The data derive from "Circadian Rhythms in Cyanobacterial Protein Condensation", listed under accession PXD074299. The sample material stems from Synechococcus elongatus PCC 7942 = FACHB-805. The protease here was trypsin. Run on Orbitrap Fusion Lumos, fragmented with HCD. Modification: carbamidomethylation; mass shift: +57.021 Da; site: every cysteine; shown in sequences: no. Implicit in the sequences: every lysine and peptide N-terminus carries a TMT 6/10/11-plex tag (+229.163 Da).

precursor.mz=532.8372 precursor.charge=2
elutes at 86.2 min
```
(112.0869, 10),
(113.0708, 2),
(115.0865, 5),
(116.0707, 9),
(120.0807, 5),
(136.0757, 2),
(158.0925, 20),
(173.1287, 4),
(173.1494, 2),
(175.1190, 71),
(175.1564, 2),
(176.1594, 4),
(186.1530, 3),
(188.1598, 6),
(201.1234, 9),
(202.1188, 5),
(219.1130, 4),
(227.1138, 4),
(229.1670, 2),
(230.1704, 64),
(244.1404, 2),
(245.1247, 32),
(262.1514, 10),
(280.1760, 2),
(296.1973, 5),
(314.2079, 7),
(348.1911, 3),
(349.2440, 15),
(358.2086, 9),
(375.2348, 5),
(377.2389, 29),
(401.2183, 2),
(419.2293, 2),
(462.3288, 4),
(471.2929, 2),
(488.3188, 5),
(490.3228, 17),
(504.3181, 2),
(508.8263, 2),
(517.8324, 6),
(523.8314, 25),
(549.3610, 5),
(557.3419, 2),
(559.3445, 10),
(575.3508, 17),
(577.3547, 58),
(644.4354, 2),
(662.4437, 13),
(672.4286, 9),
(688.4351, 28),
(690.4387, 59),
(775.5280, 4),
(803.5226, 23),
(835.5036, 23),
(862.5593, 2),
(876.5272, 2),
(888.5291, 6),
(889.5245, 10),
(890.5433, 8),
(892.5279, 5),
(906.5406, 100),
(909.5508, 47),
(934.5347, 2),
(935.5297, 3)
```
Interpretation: FLSLLSR
Estimated probability: 99%
Precursor error: +0.5 ppm; Share of listed intensity explained: 67%; Cleavages seen: 6 of 6; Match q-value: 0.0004; Protein match: Translocation and assembly module TamB C-terminal domain-containing protein (Synpcc7942_1788, Q31MA1); Residues: 1109-1115; Protein's organism: Synechococcus elongatus; Measured neutral mass: 1063.660 Da; Order not shown by the fragments: none
Matched peaks: y1 +R at 175.12, y2 +S at 262.15, y3 +L at 375.23, y4 +L at 488.32, y5 +S at 575.35, y6 +L at 688.44, b1 +F at 377.24, b2 +L at 490.32, b3 +S at 577.35, b4 +L at 690.44, b5 +L at 803.52, y1-NH3 at 158.09, y2-H2O at 244.14, y2-NH3 at 245.12, y3-NH3 at 358.21, y4-NH3 at 471.29, y5-H2O at 557.34, b3-H2O at 559.34, b4-H2O at 672.43, a1 at 349.24, a2 at 462.33, a3 at 549.36, a4 at 662.44, a5 at 775.53, p-H2O²⁺ at 523.83, internal-LS-CO at 173.13, internal-LS at 201.12, internal-LSL-H2O at 296.20, internal-LSL at 314.21, imm(R-NH3) at 112.09, imm(F) at 120.08, intact tag at 230.17